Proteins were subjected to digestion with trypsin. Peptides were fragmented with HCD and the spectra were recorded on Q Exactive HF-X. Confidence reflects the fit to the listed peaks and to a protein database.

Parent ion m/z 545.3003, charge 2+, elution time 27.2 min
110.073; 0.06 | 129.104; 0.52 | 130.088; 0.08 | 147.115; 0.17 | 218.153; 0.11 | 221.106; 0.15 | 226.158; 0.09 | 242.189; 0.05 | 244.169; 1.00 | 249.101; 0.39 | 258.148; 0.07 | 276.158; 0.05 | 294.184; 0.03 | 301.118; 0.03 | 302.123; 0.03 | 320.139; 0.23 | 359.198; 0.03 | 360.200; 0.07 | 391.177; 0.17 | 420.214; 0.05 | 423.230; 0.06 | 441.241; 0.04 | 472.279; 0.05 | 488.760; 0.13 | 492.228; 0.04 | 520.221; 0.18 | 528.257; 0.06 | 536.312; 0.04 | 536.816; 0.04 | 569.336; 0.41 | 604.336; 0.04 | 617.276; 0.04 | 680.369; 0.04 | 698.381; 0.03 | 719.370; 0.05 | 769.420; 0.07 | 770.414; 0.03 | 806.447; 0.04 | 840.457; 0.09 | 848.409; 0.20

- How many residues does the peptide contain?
  It has 10 residues.

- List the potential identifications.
  LKEDAISN[Deamidated]AK - 90%

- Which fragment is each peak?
  147.115: y_1
218.153: y_2
420.214: y_4
604.336: y_6
719.370: y_7
848.409: y_8
488.760: y_9(2+)
242.189: b_2
129.104: y_1-H2O
130.088: y_1-NH3
258.148: y_5-H2O(2+)

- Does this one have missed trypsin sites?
  Uncut after K2; total 1.

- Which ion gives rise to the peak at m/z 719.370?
  m/z 719.370, ion y_7, the last 7 residues (DAISNAK), charge 1+.